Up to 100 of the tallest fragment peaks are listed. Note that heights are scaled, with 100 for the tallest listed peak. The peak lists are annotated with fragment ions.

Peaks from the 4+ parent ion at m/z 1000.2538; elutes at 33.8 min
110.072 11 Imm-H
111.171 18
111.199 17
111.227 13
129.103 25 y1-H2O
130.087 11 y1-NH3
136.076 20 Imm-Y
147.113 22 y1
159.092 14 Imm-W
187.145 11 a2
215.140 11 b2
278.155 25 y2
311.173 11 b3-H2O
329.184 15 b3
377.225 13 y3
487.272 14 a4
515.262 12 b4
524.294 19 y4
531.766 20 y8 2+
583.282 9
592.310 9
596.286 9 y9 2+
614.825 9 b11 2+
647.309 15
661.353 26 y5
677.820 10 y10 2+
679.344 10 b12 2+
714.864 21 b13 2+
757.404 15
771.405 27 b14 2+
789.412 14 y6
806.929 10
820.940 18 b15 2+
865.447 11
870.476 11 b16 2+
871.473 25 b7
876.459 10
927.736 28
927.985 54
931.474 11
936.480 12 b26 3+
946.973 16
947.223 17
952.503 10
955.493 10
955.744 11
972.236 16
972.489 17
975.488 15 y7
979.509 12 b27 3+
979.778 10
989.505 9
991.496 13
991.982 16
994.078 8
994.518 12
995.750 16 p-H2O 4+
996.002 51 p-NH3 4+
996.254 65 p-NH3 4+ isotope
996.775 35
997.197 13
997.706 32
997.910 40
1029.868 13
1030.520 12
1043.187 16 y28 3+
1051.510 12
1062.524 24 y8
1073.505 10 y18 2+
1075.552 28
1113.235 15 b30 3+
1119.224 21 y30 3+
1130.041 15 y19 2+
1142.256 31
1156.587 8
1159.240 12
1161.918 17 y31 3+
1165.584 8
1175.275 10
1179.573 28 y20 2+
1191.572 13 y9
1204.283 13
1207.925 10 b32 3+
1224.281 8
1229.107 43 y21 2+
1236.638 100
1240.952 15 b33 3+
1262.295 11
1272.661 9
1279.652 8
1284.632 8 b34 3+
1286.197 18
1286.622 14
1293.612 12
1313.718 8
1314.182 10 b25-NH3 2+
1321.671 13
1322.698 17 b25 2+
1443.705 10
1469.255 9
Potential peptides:
* ITNWKEVGGKDEAIVVISRDTSSGTYESWQHFVMK (99%)
Elemental formula: C178H273N47O56S
Theoretical neutral mass: 3996.9680 Da
Precursor mass error: +4.5 ppm
Share of listed intensity explained: 50%
Observed mass: 3996.986 Da

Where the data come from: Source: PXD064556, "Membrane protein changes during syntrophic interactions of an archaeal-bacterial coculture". Species listed for the study: Nitratidesulfovibrio vulgaris str. Hildenborough and Methanococcus maripaludis S2. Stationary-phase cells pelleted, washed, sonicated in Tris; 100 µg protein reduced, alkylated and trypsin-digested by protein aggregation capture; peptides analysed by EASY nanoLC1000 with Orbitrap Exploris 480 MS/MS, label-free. Sample details: material: whole cells; medium: CCMA medium, anaerobic, 37 °C; time: stationary phase. Protease: trypsin. Fragmentation by HCD; spectra measured on Orbitrap Exploris 480.